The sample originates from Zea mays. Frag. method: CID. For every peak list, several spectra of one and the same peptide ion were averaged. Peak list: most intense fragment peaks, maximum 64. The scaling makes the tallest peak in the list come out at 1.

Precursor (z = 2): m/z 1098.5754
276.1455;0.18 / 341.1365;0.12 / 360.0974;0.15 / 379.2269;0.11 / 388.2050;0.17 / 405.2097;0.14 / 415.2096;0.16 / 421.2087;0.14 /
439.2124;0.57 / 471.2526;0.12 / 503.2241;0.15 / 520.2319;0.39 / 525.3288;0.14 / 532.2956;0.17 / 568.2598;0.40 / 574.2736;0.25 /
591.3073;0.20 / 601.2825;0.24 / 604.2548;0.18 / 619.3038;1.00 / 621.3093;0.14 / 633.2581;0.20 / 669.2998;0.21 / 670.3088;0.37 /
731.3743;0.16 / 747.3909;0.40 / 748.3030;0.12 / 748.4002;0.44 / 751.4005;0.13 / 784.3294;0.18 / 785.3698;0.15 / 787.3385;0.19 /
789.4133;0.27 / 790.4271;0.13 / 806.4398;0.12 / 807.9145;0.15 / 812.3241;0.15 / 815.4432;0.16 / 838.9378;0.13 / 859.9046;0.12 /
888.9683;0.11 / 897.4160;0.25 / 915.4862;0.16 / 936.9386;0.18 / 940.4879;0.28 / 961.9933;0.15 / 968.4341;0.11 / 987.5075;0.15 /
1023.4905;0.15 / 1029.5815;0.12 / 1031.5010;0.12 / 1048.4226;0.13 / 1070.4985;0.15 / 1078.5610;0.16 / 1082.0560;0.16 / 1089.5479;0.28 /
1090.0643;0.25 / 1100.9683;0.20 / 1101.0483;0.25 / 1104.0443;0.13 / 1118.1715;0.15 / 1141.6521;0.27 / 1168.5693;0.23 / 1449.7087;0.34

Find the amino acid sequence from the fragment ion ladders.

The neutral mass calculated from the precursor m/z 1098.5754 and charge 2+ is 2195.136 Da.

Reading from the C-terminal end, the y series starts at water plus a proton (19.018):
y2 276.1455: +257.1277 = a gap that may be A + W, or E + K (this step gives no order)
y3 439.2124: +163.0669 = Y
y4 568.2598: +129.0474 = E
y5 669.2998: +101.0400 = T
y6 784.3294: +115.0296 = D
y7 897.4160: +113.0866 = L/I
y8 968.4341: +71.0181 = A
y10 1168.5693: +200.1352 = a gap that may be L/I + S, or T + V (this step gives no order)
From the last y ion to the intact peptide (MH+): 1027.57 = residues left unassigned

The b ladder begins at 1.007 (a proton) and is read from the N-terminus:
b ion 405.2097: +404.2024 = residues left unassigned
b ion 520.2319: +115.0222 = D
b ion 619.3038: +99.0719 = V
b ion 747.3909: +128.0871 = K
b ion 915.4862: +168.0953 = a gap that may be A + P (this step gives no order)
b ion 1141.6521: +226.1659 = perhaps L/I + L/I

The complement of y 1168.5693 lies 113.10 from b 915.4862: L/I
The complement of y 1168.5693 lies 113.07 from b 1141.6521: L/I
The complement of y 968.4341 lies 87.06 from b 1141.6521: S

Partial sequence: (404.2024 Da)DVK(168.0953 Da)LLSALDTEY(257.1277 Da). Read L as L or I.

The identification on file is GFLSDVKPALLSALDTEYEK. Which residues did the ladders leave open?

Gap 404.2024 -> GFLS (404.206)
Gap 168.0953 -> PA (168.090)
Gap 257.1277 -> EK (257.138)
The peptide's calculated mass is 2195.136 Da.

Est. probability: 99%
Matched peaks: {"276.1455": "y(2)", "405.2097": "b(4)", "415.2096": "internal LSDV", "421.2087": "y(3)-H2O", "439.2124": "y(3)", "520.2319": "b(5)", "568.2598": "y(4)", "591.3073": "a(6)", "601.2825": "b(6)-H2O", "619.3038": "b(6)", "669.2998": "y(5)", "747.3909": "b(7)", "784.3294": "y(6)", "789.4133": "y(14)^2+", "806.4398": "b(16)-NH3^2+", "838.9378": "y(15)^2+", "897.4160": "y(7)", "915.4862": "b(9)", "968.4341": "y(8)", "987.5075": "y(18)-H2O^2+", "1089.5479": "p-H2O^2+", "1090.0643": "p-NH3^2+", "1141.6521": "b(11)", "1168.5693": "y(10)", "1449.7087": "y(13)"}